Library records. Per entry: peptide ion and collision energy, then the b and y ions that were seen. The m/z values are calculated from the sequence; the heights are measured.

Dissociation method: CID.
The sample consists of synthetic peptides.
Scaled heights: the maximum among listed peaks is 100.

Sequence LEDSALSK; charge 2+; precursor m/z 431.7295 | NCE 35
	234.1448 | 3 <y2>
	243.1339 | 35 <b2>
	347.2289 | 2 <y3>
	358.1609 | 5 <b3>
	418.2660 | 2 <y4>
	505.2980 | 7 <y5>
	620.3250 | 100 <y6>
	629.3141 | 2 <b6>
	749.3676 | 15 <y7>

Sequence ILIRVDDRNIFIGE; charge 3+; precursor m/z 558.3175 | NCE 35
	205.0819 | 14 <y2>
	227.1754 | 1 <b2>
	318.1660 | 5 <y3>
	465.2344 | 5 <y4>
	604.8591 | 12 <b10^2>
	678.3933 | 23 <b11^2>
	723.8886 | 12 <y12^2>
	734.9354 | 100 <b12^2>
	763.4461 | 31 <b13^2>
	780.4307 | 1 <y13^2>

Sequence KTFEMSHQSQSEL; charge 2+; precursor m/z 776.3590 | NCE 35
	348.1765 | 3 <y3>
	414.6960 | 3 <y7^2>
	458.2120 | 3 <y8^2>
	476.2351 | 2 <y4>
	495.2291 | 3 <b8^2>
	506.2609 | 4 <b4>
	538.7451 | 4 <b9^2>
	563.2672 | 4 <y5>
	602.7744 | 15 <b10^2>
	637.3014 | 27 <b5>
	646.2904 | 25 <b11^2>
	661.7877 | 1 <y11^2>
	691.3257 | 5 <y6>
	710.8117 | 100 <b12^2>
	712.3115 | 5 <y12^2>
	724.3334 | 7 <b6>
	828.3846 | 11 <y7>
	861.3923 | 21 <b7>
	915.4166 | 17 <y8>
	989.4509 | 25 <b8>
	1046.4572 | 10 <y9>
	1076.4829 | 12 <b9>
	1175.4998 | 4 <y10>
	1204.5415 | 10 <b10>
	1291.5736 | 3 <b11>
	1322.5681 | 6 <y11>
	1423.6158 | 8 <y12>

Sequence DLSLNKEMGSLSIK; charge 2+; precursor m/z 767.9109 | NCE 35
	229.1183 | 4 <b2>
	260.1969 | 5 <y2>
	316.1503 | 10 <b3>
	347.2289 | 13 <y3>
	368.2071 | 2 <y7^2>
	400.7111 | 2 <b7^2>
	429.2344 | 2 <b4>
	460.3130 | 5 <y4>
	466.2313 | 1 <b8^2>
	496.7759 | 4 <y9^2>
	538.2581 | 3 <b10^2>
	543.2773 | 7 <b5>
	547.3450 | 8 <y5>
	553.7974 | 12 <y10^2>
	594.8001 | 2 <b11^2>
	604.3665 | 31 <y6>
	610.3394 | 15 <y11^2>
	638.3161 | 5 <b12^2>
	653.8554 | 100 <y12^2>
	671.3723 | 5 <b6>
	694.8582 | 5 <b13^2>
	710.3974 | 94 <y13^2>
	735.4069 | 60 <y7>
	800.4149 | 15 <b7>
	864.4495 | 63 <y8>
	931.4553 | 12 <b8>
	988.4768 | 4 <b9>
	992.5445 | 34 <y9>
	1075.5088 | 6 <b10>
	1106.5874 | 51 <y10>
	1188.5929 | 5 <b11>
	1219.6715 | 9 <y11>
	1275.6249 | 7 <b12>
	1306.7035 | 12 <y12>
	1388.7090 | 9 <b13>

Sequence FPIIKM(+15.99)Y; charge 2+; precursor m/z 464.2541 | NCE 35
	182.0812 | 8 <y1>
	245.1284 | 16 <b2>
	329.1166 | 10 <y2>
	342.1935 | 9 <y5^2>
	358.2125 | 16 <b3>
	373.7171 | 4 <b6^2>
	390.7198 | 100 <y6^2>
	457.2115 | 10 <y3>
	471.2966 | 3 <b4>
	570.2956 | 27 <y4>
	599.3915 | 7 <b5>
	683.3796 | 42 <y5>
	746.4269 | 6 <b6>
	780.4324 | 13 <y6>

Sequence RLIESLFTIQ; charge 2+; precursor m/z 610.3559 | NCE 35
	260.1605 | 15 <y2>
	361.2082 | 16 <y3>
	383.2765 | 5 <b3>
	480.7793 | 15 <b8^2>
	508.2766 | 23 <y4>
	512.3191 | 7 <b4>
	537.3213 | 20 <b9^2>
	599.3511 | 2 <b5>
	621.3607 | 1 <y5>
	708.3926 | 5 <y6>
	712.4352 | 26 <b6>
	837.4352 | 4 <y7>
	859.5036 | 38 <b7>
	960.5513 | 36 <b8>
	1073.6354 | 100 <b9>

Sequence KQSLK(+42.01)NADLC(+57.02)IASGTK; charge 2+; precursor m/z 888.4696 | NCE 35
	305.1819 | 6 <y3>
	344.1928 | 4 <b3>
	392.2140 | 20 <y4>
	457.2769 | 9 <b4>
	463.2511 | 32 <y5>
	464.2484 | 4 <b8^2>
	482.7420 | 1 <y9^2>
	518.2606 | 1 <y10^2>
	575.2820 | 2 <y11^2>
	576.3351 | 18 <y6>
	600.8057 | 4 <b10^2>
	627.3824 | 25 <b5>
	657.3477 | 1 <b11^2>
	660.3348 | 5 <y12^2>
	692.8663 | 4 <b12^2>
	716.8768 | 5 <y13^2>
	736.3658 | 36 <y7>
	741.4254 | 14 <b6>
	760.3929 | 10 <y14^2>
	764.8931 | 4 <b14^2>
	812.4625 | 21 <b7>
	815.4169 | 64 <b15^2>
	824.4222 | 48 <y15^2>
	849.4499 | 83 <y8>
	927.4894 | 55 <b8>
	964.4768 | 48 <y9>
	1035.5139 | 48 <y10>
	1040.5735 | 21 <b9>
	1149.5569 | 100 <y11>
	1200.6041 | 15 <b10>
	1313.6882 | 33 <b11>
	1319.6624 | 38 <y12>
	1384.7253 | 27 <b12>
	1432.7465 | 18 <y13>
	1471.7573 | 12 <b13>
	1519.7784 | 56 <y14>
	1528.7788 | 5 <b14>
	1629.8265 | 6 <b15>
	1647.8370 | 8 <y15>

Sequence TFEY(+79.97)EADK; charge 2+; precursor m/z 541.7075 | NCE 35
	249.1234 | 24 <b2>
	262.1397 | 7 <y2>
	333.1768 | 7 <y3>
	353.1282 | 2 <y5^2>
	378.1660 | 8 <b3>
	417.6495 | 3 <y6^2>
	462.2195 | 7 <y4>
	491.1837 | 27 <y7^2>
	621.1956 | 6 <b4>
	705.2491 | 24 <y5>
	750.2382 | 3 <b5>
	821.2753 | 23 <b6>
	834.2917 | 100 <y6>
	936.3022 | 9 <b7>
	981.3601 | 2 <y7>